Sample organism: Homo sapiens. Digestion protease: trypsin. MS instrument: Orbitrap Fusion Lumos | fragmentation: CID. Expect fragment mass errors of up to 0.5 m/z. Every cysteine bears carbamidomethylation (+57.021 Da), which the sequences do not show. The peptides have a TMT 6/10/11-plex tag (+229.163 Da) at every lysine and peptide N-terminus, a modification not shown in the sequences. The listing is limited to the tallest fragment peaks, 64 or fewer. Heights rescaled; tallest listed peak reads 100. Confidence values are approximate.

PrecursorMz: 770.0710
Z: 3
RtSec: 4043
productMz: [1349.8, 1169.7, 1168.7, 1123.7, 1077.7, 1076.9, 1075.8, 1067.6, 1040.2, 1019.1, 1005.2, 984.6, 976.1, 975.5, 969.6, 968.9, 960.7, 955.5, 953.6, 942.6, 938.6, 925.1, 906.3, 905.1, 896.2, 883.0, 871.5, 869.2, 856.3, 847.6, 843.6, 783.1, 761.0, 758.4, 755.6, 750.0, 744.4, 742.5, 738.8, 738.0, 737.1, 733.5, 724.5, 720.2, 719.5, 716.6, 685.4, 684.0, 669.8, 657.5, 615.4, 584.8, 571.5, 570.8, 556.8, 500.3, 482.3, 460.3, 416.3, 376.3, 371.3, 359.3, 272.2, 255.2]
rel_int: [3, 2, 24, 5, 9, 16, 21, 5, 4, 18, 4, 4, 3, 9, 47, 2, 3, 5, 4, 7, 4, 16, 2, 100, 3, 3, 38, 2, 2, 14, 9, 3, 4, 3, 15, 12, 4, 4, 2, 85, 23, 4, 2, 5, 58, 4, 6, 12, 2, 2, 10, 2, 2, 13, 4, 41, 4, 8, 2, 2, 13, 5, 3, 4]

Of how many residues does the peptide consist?
Residue count: 18.

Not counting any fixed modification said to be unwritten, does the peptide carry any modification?
The answer is no.

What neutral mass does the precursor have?
2307.191 Da, from (m/z − 1.00728) × 3.

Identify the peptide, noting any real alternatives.
ETPQGELRPEVVEDEVPR, very strong

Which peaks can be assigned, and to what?
b14(2+): 905.1
y12(2+): 719.5
b15(2+): 969.6
y4: 500.3
b6: 871.5
y10: 1168.7
b16(2+): 1019.1
y16(2+): 925.1
b13(2+): 847.6
b8(2+): 570.8
y3: 371.3
b10(2+): 684.0
y5: 615.4
y17(2+): 975.5
y7: 843.6
b2: 460.3
y8: 942.6
b4: 685.4
b17(2+): 1067.6
b1: 359.3
b8-17: 1123.7
b11(2+): 733.5
b5: 742.5
b7: 984.6
y4-18: 482.3
y6: 744.4
y2-17: 255.2
b10-17: 1349.8
b12(2+): 783.1
y2: 272.2
y10+i: 1169.7

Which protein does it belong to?
SH3 domain-binding protein 5-like (SH3BP5L, Q7L8J4), residues 12 to 29.

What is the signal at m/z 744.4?
Identity of m/z 744.4: y6 - the last 6 residues (EDEVPR), charge 1+.

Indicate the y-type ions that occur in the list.
y2, y3, y4, y5, y6, y7, y8, y10, y12, y16 and y17.

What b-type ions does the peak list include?
b1, b2, b4, b5, b6, b7, b8, b10, b11, b12, b13, b14, b15, b16 and b17.